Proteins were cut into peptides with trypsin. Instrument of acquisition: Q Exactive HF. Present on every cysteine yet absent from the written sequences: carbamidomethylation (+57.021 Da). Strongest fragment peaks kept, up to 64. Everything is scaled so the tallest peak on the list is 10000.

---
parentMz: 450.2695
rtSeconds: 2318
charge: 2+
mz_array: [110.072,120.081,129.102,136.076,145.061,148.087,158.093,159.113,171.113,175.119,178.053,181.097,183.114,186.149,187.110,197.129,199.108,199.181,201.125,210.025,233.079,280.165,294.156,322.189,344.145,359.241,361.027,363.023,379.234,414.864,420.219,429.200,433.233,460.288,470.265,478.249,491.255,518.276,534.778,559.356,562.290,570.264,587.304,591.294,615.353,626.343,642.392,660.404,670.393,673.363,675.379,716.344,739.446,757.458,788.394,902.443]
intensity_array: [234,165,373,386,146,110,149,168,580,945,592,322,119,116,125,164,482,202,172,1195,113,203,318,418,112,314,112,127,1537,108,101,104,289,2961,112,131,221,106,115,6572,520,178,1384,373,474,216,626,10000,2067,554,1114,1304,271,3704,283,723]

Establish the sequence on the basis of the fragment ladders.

Neutral precursor mass: 898.524 Da, from m/z 450.2695 at charge 2+.

y-ion series, C-terminus onward, starting at 19.018 (water plus a proton):
y1 175.119: +156.101 = R
y3 359.241: +184.122 = a gap (could be A + L/I, in either order)
y4 460.288: +101.047 = T
y5 559.356: +99.068 = V
y6 660.404: +101.048 = T
y7 757.458: +97.054 = P
The gap from the last y ion to the whole peptide (MH+) is 142.07, which corresponds to a gap consistent with A + A

Putting the steps together: <142.07>PTVT<184.122>R. This is not a full sequence.

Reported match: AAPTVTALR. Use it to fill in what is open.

AA weighs 142.074, for the gap of 142.07.
AL weighs 184.121, for the gap of 184.122.
Whole peptide: calculated 898.524 Da, measured 898.524.

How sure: 0.99
Labelled peaks: 158.093: y1-NH3; 171.113: int. PT-CO; 175.119: y1; 181.097: int. PT-H2O; 183.114: int. TV-H2O; 199.108: int. PT; 201.125: int. TV; 322.189: y6-NH3^2; 359.241: y3; 379.234: y7^2; 460.288: y4; 470.265: int. PTVTA; 559.356: y5; 642.392: y6-H2O; 660.404: y6; 739.446: y7-H2O; 757.458: y7